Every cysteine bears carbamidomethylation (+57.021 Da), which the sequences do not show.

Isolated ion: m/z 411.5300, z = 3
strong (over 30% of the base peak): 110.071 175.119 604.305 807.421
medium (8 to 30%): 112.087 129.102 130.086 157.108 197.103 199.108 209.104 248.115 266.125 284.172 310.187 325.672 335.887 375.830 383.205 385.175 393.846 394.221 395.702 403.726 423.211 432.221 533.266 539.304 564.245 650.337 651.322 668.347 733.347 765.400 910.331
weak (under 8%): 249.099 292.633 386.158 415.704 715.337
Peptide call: QHHPEATQER (prob. 99%)
Chemical formula: C50H77N19O18
Neutral mass: 1231.568 Da
Termini: one end was not made by the enzyme
Ions assigned:
H immonium: 110.071
R-NH3 immonium: 112.087
y1-H2O: 157.108
y1: 175.119
b2-H2O: 248.115
b2-NH3: 249.099
b2: 266.125
b3-H2O: 385.175
b3-NH3: 386.158
y7 2+: 415.704
y3: 432.221
y4: 533.266
y5: 604.305
y6-H2O: 715.337
y6: 733.347

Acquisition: Protease: trypsin. Spectrometer: Orbitrap Exploris 480.